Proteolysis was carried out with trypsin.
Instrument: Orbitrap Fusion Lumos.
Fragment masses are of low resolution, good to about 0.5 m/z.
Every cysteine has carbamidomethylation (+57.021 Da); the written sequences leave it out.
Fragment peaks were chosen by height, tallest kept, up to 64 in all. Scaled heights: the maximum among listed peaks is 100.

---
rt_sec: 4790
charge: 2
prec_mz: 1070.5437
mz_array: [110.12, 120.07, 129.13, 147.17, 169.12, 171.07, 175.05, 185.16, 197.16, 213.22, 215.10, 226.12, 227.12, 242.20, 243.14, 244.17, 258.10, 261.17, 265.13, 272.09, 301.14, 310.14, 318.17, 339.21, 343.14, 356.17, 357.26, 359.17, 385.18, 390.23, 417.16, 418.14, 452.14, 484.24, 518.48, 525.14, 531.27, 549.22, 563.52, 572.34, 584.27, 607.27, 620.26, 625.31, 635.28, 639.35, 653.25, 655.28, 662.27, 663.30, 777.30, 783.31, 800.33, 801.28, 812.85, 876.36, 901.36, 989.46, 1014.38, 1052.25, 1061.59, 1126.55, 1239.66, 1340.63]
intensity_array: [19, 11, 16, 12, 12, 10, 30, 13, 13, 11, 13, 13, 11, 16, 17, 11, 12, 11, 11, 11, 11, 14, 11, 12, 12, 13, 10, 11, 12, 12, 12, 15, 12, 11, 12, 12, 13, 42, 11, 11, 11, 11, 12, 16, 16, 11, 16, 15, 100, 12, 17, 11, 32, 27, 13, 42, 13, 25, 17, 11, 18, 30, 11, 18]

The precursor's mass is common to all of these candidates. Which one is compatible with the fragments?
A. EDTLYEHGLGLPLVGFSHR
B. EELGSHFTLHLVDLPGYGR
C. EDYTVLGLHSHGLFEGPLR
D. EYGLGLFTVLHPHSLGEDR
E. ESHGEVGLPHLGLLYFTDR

Choice B, EELGSHFTLHLVDLPGYGR. Matched fragment ions of the b and y series: 2 for A, 17 for B, 4 for C, 1 for D and 5 for E.

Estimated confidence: 99%
Peaks accounted for: y1 175.05 | y4 452.14 | y5 549.22 | y6 662.27 | y7 777.30 | y8 876.36 | y9 989.46 | y10 1126.55 | y11 1239.66 | y11++ 620.26 | y12 1340.63 | y14++ 812.85 | b6 653.25 | b7 800.33 | b8 901.36 | b9 1014.38 | y5-H2O 531.27 | b6-H2O 635.28 | a6 625.31 | p-H2O++ 1061.59 | imm(H) 110.12 | imm(F) 120.07 | y6 isotope 663.30